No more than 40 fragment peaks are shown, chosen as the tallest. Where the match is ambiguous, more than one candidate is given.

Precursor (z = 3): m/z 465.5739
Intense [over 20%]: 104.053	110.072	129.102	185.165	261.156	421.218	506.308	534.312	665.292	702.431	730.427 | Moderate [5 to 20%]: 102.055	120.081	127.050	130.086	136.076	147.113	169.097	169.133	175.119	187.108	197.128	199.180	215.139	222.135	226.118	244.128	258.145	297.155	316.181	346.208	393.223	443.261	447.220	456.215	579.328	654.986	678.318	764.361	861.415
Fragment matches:
ion	m/z
y1	147.113
y2	261.156
y4	447.220
y6	665.292
y7	764.361
y8	861.415
b3	421.218
b5++	316.181
b6	730.427
y1-H2O	129.102
y1-NH3	130.086
y2-NH3	244.128
a3	393.223
a6	702.431
internal-PV-CO	169.133
internal-PV	197.128
imm E	102.055
imm M	104.053
imm Y	136.076
Putative IDs:
* RTYIPVMSGENK, probability 99%
Mods: none
Molecular formula: C60H99N17O19S
Calculated monoisotopic mass: 1393.7024 Da
Error: -1.8 ppm
Bond coverage: 7 of 11
Protein's organism: Mus musculus
Neutral mass: 1393.700 Da
Order taken from the database: R1-Y3, M7-S8, G9-E10

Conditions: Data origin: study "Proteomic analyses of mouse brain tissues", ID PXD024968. Derived from Mus musculus. Enzymatic digestion was performed using trypsin. Setup: Q Exactive HF, HCD.